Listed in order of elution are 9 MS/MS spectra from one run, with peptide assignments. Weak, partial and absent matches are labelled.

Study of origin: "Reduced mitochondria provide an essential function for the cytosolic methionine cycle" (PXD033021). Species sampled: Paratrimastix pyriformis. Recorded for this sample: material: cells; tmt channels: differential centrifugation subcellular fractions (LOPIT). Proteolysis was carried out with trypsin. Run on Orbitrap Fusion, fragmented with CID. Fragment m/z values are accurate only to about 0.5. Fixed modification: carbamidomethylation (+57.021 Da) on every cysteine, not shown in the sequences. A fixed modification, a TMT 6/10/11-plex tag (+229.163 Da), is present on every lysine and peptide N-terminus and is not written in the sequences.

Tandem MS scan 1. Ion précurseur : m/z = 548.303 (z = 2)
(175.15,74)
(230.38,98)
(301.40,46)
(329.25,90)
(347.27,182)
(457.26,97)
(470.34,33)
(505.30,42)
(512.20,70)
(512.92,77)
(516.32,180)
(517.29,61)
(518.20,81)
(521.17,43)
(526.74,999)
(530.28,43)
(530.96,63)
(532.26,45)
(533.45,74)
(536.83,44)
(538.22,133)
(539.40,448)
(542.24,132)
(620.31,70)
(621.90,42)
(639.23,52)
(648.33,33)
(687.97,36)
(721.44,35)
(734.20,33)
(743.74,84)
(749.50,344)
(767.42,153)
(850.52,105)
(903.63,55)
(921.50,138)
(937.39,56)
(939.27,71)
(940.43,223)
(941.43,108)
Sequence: VQYETAR
Confidence in the match: 0.99
Explained peaks:
175.15: y(1)
347.27: y(3)
639.23: y(5)
767.42: y(6)
329.25: b(1)
457.26: b(2)
620.31: b(3)
749.50: b(4)
850.52: b(5)
921.50: b(6)
903.63: b(6)-H2O
301.40: a(1)
721.44: a(4)
539.40: p-H2O^2+

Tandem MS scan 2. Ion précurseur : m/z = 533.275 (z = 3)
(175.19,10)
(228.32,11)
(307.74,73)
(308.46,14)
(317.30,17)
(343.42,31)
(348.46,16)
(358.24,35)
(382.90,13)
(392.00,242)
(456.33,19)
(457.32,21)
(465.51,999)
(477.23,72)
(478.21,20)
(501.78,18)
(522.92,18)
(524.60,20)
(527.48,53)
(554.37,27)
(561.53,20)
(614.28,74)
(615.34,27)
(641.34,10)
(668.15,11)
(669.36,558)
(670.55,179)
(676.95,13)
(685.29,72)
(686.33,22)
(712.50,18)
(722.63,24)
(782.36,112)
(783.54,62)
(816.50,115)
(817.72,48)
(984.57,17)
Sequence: AGPVDFPAHCAAR
Confidence in the match: 0.99
Explained peaks:
477.23: y(4)
614.28: y(5)
307.74: y(5)^2+
685.29: y(6)
782.36: y(7)
392.00: y(7)^2+
465.51: y(8)^2+
358.24: b(2)
554.37: b(4)
669.36: b(5)
816.50: b(6)
457.32: b(7)^2+
984.57: b(8)
561.53: b(9)^2+
527.48: p-H2O^3+
478.21: y(4) isotope
615.34: y(5) isotope
670.55: b(5) isotope
686.33: y(6) isotope
783.54: y(7) isotope

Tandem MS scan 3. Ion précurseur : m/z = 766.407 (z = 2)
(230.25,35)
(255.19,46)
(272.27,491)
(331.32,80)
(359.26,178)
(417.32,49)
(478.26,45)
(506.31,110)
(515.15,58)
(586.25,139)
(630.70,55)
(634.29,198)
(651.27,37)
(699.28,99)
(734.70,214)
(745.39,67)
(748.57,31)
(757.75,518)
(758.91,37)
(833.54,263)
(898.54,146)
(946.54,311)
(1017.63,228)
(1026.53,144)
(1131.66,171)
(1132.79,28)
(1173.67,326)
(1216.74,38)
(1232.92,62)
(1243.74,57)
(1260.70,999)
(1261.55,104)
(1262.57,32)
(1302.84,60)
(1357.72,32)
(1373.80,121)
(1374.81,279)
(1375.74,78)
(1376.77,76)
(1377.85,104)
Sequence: EFQQALANEPR
Confidence in the match: 0.99
Explained peaks:
272.27: y(2)
586.25: y(5)
699.28: y(6)
898.54: y(8)
1026.53: y(9)
1173.67: y(10)
359.26: b(1)
506.31: b(2)
634.29: b(3)
833.54: b(5)
946.54: b(6)
1017.63: b(7)
1131.66: b(8)
1260.70: b(9)
1357.72: b(10)
255.19: y(2)-NH3
745.39: b(4)-NH3
1243.74: b(9)-NH3
331.32: a(1)
478.26: a(2)
757.75: p-H2O^2+
1132.79: b(8) isotope
1261.55: b(9) isotope

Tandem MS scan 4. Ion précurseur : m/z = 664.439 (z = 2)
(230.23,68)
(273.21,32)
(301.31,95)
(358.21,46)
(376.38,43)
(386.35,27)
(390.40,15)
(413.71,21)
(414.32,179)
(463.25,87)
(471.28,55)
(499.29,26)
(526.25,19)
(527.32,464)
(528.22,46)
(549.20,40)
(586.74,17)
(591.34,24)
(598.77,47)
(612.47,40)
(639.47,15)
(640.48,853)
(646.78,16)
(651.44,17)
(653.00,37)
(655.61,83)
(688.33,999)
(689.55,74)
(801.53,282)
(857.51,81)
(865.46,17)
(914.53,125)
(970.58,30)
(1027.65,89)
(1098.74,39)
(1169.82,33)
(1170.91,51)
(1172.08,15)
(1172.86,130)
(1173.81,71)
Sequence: ALLLPQSK
Confidence in the match: 0.99
Explained peaks:
376.38: y(1)
463.25: y(2)
591.34: y(3)
688.33: y(4)
801.53: y(5)
914.53: y(6)
1027.65: y(7)
301.31: b(1)
414.32: b(2)
527.32: b(3)
640.48: b(4)
358.21: y(1)-H2O
273.21: a(1)
386.35: a(2)
499.29: a(3)
612.47: a(4)
655.61: p-H2O^2+
528.22: b(3) isotope

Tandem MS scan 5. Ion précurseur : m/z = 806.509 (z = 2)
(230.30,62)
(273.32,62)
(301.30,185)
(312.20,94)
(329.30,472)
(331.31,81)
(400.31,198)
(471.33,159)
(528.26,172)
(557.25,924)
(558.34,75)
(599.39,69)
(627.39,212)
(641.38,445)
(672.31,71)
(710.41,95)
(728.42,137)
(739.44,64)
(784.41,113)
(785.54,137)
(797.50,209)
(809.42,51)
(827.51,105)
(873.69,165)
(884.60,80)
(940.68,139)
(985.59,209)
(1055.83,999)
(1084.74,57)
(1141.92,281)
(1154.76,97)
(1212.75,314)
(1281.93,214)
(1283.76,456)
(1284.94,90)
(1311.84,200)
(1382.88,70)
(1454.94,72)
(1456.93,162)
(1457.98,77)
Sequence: TPPTLPSVTIK
Confidence in the match: 0.60
Other contenders: another sequence or form, probability 0.40
Explained peaks:
873.69: y(6)
1281.93: y(10)
641.38: y(10)^2+
331.31: b(1)
739.44: b(5)
471.33: y(2)-H2O
672.31: y(4)-NH3
400.31: a(2)
797.50: p-H2O^2+

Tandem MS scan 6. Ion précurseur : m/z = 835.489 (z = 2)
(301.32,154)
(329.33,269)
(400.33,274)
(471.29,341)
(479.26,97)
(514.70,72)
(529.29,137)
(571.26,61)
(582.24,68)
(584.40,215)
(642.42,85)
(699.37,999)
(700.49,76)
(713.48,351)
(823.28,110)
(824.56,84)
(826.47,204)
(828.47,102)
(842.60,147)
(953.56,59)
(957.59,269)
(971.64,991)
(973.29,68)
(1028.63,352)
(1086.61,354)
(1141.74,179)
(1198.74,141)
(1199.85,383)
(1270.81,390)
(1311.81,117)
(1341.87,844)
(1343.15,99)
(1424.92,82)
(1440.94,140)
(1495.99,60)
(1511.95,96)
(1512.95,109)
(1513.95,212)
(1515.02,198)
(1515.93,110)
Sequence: VAALDEEAIGLLAR
Confidence in the match: 0.99
Explained peaks:
529.29: y(5)
642.42: y(6)
713.48: y(7)
842.60: y(8)
971.64: y(9)
1086.61: y(10)
1199.85: y(11)
1270.81: y(12)
1341.87: y(13)
329.33: b(1)
400.33: b(2)
471.29: b(3)
584.40: b(4)
699.37: b(5)
828.47: b(6)
957.59: b(7)
1028.63: b(8)
1141.74: b(9)
1198.74: b(10)
1311.81: b(11)
1424.92: b(12)
1495.99: b(13)
824.56: y(8)-H2O
953.56: y(9)-H2O
301.32: a(1)
826.47: p-H2O^2+
700.49: b(5) isotope

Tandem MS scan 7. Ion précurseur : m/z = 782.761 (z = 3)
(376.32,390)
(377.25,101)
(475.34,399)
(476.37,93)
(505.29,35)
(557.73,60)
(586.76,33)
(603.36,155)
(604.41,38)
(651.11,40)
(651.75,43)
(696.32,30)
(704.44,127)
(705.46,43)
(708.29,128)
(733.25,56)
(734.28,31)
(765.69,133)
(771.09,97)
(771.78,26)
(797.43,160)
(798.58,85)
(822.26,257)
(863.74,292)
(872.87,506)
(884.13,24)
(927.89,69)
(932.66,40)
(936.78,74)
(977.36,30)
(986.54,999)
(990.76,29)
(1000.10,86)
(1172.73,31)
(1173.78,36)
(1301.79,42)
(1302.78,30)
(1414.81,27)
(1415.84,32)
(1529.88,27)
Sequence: FAFTTPDYEIDLTQVK
Confidence in the match: 0.99
Explained peaks:
376.32: y(1)
475.34: y(2)
603.36: y(3)
704.44: y(4)
932.66: y(6)
696.32: b(4)
797.43: b(5)
505.29: b(7)^2+
1172.73: b(8)
586.76: b(8)^2+
1301.79: b(9)
1414.81: b(10)
708.29: b(10)^2+
1529.88: b(11)
765.69: b(11)^2+
822.26: b(12)^2+
872.87: b(13)^2+
863.74: b(13)-H2O^2+
476.37: y(2) isotope
604.41: y(3) isotope
705.46: y(4) isotope
798.58: b(5) isotope
1302.78: b(9) isotope

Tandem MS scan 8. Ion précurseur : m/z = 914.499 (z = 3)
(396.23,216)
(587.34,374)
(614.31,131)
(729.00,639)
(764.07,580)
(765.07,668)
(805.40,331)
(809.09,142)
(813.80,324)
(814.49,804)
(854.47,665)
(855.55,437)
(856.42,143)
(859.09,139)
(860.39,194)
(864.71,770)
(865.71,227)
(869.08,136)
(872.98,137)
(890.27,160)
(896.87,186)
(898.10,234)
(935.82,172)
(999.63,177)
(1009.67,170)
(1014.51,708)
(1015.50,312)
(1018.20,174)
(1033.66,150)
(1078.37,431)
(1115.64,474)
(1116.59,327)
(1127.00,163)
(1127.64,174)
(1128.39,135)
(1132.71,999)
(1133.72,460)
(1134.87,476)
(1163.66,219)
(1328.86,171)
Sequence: LLDVDTFVPVGAAVTCPAVISDPR
Confidence in the match: 0.90
Explained peaks:
587.34: y(5)
854.47: y(8)
1014.51: y(9)
1115.64: y(10)
805.40: y(16)^2+
1033.66: b(7)
1132.71: b(8)
1328.86: b(10)
729.00: b(12)^2+
813.80: b(14)^2+
864.71: b(15)^2+
1078.37: b(19)^2+
1134.87: b(20)^2+
935.82: b(16)-H2O^2+
855.55: y(8) isotope
1015.50: y(9) isotope
1116.59: y(10) isotope
1133.72: b(8) isotope

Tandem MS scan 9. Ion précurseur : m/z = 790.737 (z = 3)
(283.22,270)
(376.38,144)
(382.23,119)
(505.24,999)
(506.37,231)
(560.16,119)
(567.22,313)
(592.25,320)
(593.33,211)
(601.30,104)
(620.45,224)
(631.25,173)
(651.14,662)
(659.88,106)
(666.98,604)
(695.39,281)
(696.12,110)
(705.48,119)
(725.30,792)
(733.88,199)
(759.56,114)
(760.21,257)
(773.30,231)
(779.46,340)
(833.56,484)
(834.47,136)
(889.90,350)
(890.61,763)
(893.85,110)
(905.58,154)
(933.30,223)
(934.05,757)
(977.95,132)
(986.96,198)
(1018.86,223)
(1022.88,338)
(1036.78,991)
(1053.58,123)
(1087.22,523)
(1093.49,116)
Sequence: AEDLNAQFTVAEFISGLCR
Confidence in the match: 0.60
Other contenders: another sequence or form, probability 0.40
Explained peaks:
505.24: y(4)
592.25: y(5)
705.48: y(6)
659.88: b(10)^2+
695.39: b(11)^2+
760.21: b(12)^2+
833.56: b(13)^2+
889.90: b(14)^2+
933.30: b(15)^2+
1018.86: b(17)^2+
601.30: b(9)-H2O^2+
651.14: b(10)-H2O^2+
506.37: y(4) isotope